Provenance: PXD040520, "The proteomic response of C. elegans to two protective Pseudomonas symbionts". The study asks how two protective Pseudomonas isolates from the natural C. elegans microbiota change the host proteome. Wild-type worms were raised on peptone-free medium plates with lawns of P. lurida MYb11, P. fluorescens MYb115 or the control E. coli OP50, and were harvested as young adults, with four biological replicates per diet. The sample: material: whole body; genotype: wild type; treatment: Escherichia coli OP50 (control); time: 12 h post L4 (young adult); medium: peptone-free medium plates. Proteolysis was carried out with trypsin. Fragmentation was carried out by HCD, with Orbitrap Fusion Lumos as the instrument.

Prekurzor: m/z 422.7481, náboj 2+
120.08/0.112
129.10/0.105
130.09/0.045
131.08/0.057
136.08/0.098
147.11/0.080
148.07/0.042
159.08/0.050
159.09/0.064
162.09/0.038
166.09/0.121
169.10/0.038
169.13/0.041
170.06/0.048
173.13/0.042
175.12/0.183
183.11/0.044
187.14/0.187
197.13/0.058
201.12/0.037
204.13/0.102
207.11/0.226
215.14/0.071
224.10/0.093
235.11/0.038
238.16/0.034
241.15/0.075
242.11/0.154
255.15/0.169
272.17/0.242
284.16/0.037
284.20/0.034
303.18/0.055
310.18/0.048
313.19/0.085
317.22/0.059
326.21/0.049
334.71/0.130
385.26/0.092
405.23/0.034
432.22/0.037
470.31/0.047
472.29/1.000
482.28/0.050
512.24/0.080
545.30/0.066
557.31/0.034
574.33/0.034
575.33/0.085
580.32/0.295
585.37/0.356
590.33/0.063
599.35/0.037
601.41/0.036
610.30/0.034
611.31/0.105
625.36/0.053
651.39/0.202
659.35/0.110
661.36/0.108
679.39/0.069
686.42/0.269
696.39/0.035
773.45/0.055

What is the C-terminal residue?
Arginine (R).

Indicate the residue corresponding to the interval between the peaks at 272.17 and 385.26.
Here the gap is 113.09, a match for leucine or isoleucine (L/I) with its residue mass of 113.08.

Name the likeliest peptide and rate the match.
1. ASTLSIPR: 0.99

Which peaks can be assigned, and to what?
{"175.12": "y1", "272.17": "y2", "385.26": "y3", "472.29": "y4", "585.37": "y5", "686.42": "y6", "773.45": "y7", "159.08": "b2", "255.15": "y2-NH3", "334.71": "y6-H2O++", "242.11": "b3-H2O", "131.08": "a2", "173.13": "internal LS-CO", "183.11": "internal LS-H2O", "187.14": "internal TL-CO", "197.13": "internal TL-H2O", "201.12": "internal LS", "215.14": "internal TL"}

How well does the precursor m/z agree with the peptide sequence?
That is an error of +0.3 ppm, since the calculated m/z is 422.7480.